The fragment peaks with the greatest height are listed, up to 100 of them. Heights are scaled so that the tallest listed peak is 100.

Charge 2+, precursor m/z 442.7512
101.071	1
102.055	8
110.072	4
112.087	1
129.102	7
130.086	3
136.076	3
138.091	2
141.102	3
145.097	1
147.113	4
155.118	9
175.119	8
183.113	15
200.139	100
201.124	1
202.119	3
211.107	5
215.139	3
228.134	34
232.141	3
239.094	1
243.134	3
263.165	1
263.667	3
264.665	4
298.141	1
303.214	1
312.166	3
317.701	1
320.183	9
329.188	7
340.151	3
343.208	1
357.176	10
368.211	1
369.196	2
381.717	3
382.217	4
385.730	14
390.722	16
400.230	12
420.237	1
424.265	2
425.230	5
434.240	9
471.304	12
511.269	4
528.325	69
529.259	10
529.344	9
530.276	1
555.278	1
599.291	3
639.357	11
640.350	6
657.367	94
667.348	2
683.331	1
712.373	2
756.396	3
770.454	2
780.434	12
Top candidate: NLEGPARK (high)
Mods: none; Theoretical neutral mass: 883.4876 Da; Error: +0.3 ppm; Backbone bonds with an ion: 6 of 7; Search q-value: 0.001; Order taken from the database: P5-A6
Ion assignments: 102.055: imm E, 112.087: imm R-NH3, 129.102: y1-H2O+, 130.086: y1-NH3+, 147.113: y1+, 200.139: a2+, 211.107: b2-NH3+, 215.139: internal-LE-CO, 228.134: b2+, 243.134: internal-LE, 264.665: y5++, 303.214: y2+, 320.183: y6-H2O++, 329.188: y6++, 340.151: b3-NH3+, 357.176: b3+, 382.217: internal-GPAR, 385.730: y7++, 434.240: prec-NH3++, 471.304: y4+, 528.325: y5+, 639.357: y6-H2O+, 657.367: y6+, 770.454: y7+

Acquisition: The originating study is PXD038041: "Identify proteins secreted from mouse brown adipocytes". The sample was sourced from Mus musculus. The sample: strain: immortalized brown preadipocytes; material: conditioned medium of differentiated brown adipocytes; medium: serum-free medium, 24 h; extract: 3-kDa concentrated secreted proteins, in-gel tryptic digest. Digestion of the proteins employed trypsin. The instrument used was Q Exactive.